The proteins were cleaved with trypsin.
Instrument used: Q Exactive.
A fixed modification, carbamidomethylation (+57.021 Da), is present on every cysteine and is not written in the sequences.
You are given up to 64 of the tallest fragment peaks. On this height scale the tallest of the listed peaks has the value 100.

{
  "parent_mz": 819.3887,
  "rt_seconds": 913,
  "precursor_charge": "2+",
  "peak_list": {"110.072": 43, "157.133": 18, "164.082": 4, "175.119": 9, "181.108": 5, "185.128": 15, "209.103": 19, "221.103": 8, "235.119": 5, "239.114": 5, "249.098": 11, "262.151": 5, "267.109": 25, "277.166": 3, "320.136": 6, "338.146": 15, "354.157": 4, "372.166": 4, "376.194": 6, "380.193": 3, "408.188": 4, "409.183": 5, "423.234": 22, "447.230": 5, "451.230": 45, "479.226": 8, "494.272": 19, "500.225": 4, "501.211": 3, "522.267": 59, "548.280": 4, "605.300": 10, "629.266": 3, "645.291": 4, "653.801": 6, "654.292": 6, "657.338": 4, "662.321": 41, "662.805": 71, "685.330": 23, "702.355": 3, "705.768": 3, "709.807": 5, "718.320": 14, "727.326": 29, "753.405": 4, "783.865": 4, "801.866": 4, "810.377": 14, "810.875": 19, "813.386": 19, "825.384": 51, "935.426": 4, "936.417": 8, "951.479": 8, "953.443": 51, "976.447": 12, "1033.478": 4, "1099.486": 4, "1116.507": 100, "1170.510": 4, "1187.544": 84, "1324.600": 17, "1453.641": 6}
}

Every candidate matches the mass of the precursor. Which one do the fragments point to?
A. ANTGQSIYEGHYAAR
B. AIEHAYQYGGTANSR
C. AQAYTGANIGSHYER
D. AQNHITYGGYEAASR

The answer is B.

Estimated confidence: 99%
Labelled peaks:
175.119,y1
262.151,y2
376.194,y3
447.230,y4
548.280,y5
605.300,y6
662.321,y7
825.384,y8
953.443,y9
1116.507,y10
1187.544,y11
1324.600,y12
662.805,y12^2+
1453.641,y13
727.326,y13^2+
783.865,y14^2+
185.128,b2
451.230,b4
522.267,b5
685.330,b6
813.386,b7
976.447,b8
1033.478,b9
645.291,y7-NH3
935.426,y9-H2O
936.417,y9-NH3
1099.486,y10-NH3
1170.510,y11-NH3
653.801,y12-H2O^2+
654.292,y12-NH3^2+
718.320,y13-H2O^2+
157.133,a2
423.234,a4
494.272,a5
657.338,a6
810.377,parent-H2O^2+
810.875,parent-NH3^2+
181.108,int(HA-CO)
209.103,int(HA)
239.114,int(EH-CO)
249.098,int(EH-H2O)
267.109,int(EH)
320.136,int(EHA-H2O)
338.146,int(EHA)
372.166,int(HAY)
380.193,int(IEH)
500.225,int(HAYQ)
501.211,int(EHAY)
110.072,immonium H